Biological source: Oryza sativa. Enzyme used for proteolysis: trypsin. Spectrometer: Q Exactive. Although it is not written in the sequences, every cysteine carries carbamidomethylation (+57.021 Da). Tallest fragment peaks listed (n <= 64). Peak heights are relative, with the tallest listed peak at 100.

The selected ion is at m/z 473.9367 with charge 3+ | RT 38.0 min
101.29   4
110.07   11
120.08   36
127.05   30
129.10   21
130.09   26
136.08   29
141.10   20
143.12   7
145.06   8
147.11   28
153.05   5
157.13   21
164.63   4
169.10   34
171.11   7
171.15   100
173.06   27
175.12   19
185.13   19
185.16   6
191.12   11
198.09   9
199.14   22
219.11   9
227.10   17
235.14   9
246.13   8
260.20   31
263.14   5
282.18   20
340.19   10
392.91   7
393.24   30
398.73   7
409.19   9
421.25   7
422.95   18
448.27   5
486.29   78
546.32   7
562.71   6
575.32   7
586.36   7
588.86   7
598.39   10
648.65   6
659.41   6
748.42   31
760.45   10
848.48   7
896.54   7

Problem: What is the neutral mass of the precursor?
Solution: The m/z less the proton mass (1.00728), all multiplied by 3, is 1418.788 Da.

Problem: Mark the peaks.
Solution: 147.11 -> y1; 260.20 -> y2; 546.32 -> y5; 659.41 -> y6; 398.73 -> y7^2; 448.27 -> y8^2; 588.86 -> y11^2; 392.91 -> y11^3; 173.06 -> b2; 129.10 -> y1-H2O; 130.09 -> y1-NH3; 145.06 -> a2; 110.07 -> imm. H

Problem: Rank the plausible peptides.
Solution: GDAPAIVHLQSAIK
Probability: 0.99